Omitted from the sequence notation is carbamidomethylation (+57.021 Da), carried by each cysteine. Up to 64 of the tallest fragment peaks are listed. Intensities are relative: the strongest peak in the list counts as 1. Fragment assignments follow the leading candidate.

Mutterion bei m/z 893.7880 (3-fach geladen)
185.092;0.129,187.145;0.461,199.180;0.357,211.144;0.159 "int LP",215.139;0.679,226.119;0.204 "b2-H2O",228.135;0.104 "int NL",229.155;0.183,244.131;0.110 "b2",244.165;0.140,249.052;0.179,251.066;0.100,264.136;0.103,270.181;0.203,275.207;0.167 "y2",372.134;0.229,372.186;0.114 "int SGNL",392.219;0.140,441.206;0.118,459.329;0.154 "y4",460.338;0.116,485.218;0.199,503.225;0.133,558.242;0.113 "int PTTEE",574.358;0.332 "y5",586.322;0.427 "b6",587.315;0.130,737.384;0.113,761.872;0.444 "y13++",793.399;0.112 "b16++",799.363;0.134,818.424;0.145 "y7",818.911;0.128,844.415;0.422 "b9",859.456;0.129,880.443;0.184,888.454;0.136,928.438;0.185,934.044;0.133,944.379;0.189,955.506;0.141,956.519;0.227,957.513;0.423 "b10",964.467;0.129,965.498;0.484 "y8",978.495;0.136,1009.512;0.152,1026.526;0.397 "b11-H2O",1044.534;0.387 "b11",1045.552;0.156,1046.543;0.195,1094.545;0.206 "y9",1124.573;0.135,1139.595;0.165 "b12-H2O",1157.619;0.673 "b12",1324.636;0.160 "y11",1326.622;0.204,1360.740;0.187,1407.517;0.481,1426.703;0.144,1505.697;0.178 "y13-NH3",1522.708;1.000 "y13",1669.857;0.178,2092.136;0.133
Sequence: KDSVGVSGNLSLPTTEEFEDDAIKK
Match confidence: secure, 99%
Other possibilities: none in contention
PTMs: none | Formula: C115H187N29O44 | Theoretical neutral mass: 2678.3287 Da | Precursor mass error: +5.0 ppm | Share of listed intensity explained: 48% | Bonds covered: 13 of 24 | From protein: Caspase-1 (CASP1, P29466) | Protein positions: 296-320 | Neutral mass: 2678.342 Da | Residues whose order the peaks leave open: K1-D2, S3-V6, S7-N9, P13-T14, T15-E16, E19-D20, A22-I23

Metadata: Sample from Homo sapiens. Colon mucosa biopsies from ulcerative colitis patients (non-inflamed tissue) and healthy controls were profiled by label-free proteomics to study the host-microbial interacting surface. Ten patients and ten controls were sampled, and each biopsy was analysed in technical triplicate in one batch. Fragmentation used: HCD.